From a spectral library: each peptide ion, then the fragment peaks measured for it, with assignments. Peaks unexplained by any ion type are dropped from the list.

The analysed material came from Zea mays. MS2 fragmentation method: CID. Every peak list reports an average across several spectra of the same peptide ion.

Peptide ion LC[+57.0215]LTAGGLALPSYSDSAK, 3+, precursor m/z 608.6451
305.18, Intensität 481 <y_3>
507.23, Intensität 1490 <y_5>
550.20, Intensität 1203 <internal PSYSD>
559.29, Intensität 564 <b_5>
637.24, Intensität 724 <internal PSYSDS>
655.31, Intensität 1410 <b_7-H2O>
656.31, Intensität 323 <b_7-H2O isotope>
670.29, Intensität 2141 <y_6>
673.33, Intensität 2573 <b_7>
757.33, Intensität 3728 <y_7>
758.42, Intensität 957 <a_8>
768.40, Intensität 769 <b_8-H2O>
786.40, Intensität 1141 <b_8>
836.37, Intensität 1058 <y_8-H2O>
839.43, Intensität 589 <b_9-H2O>
854.38, Intensität 10000 <y_8>
857.44, Intensität 674 <b_9>
967.46, Intensität 1063 <y_9>
1038.49, Intensität 460 <y_10>
Probability: 0.99